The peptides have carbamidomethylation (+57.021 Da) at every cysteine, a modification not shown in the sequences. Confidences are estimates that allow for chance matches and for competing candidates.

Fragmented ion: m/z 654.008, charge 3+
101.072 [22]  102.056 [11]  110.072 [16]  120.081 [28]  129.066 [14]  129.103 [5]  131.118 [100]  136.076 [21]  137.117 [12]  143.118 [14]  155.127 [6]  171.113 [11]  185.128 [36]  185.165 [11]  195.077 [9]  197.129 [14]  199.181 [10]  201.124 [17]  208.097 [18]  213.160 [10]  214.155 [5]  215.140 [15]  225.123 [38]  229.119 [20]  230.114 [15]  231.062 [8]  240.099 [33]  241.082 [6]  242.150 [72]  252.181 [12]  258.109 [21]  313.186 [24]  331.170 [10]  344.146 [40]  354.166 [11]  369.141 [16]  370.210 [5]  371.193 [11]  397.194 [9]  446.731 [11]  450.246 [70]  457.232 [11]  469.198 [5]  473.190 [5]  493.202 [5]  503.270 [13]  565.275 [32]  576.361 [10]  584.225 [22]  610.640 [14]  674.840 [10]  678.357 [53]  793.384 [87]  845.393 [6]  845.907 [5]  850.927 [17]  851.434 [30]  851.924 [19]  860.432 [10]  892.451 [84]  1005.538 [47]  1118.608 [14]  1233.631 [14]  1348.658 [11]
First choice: LQQELDDLLVDLDHQR[+10.0083] - almost certain
Mods: a heavy SILAC label on R16
Elemental formula: C77[13C]6H136N20[15N]4O30
Monoisotopic mass: 1958.9937 Da
Explained intensity: 67%
Protein match: Myosin-9 (MYH9, P35579)
Annotation:
* 793.384 = y6
* 892.451 = y7
* 242.150 = b2
* 450.246 = y3
* 678.357 = y5
* 1005.538 = y8
* 344.146 = int LDD
* 225.123 = b2-NH3
* 185.128 = y1
* 240.099 = int QE-H2O
* 565.275 = y4
* 851.434 = y14-H2O²⁺ M+1
* 313.186 = y2
* 101.072 = imm Q
* 258.109 = int QE
* 229.119 = int LD
* 201.124 = int LD-CO
* 850.927 = y14-H2O²⁺
* 110.072 = imm H
* 230.114 = int QE-CO
* 503.270 = y8²⁺
* 102.056 = imm E
* 185.165 = int LV-CO
* 446.731 = y7²⁺
* 457.232 = int LDDL
* 371.193 = int QEL
* 331.170 = y5-NH3²⁺
* 674.840 = y11²⁺
* 213.160 = int LV
* 397.194 = y6²⁺
* 231.062 = int DD
* 370.210 = b3
* 214.155 = a2
* 473.190 = int ELDD

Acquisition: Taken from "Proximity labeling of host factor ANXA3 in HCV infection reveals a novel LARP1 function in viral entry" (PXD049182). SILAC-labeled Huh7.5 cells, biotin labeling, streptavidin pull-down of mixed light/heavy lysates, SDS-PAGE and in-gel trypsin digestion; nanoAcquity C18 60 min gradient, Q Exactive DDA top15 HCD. Sample details: organism: Homo sapiens; hepatitis C virus; strain: Huh7.5; material: cell lysate streptavidin pull-down; extract: biotinylated proteins, streptavidin enrichment, in-gel trypsin digest. Protein cleavage by trypsin. Instrument: Q Exactive (fragmentation by HCD).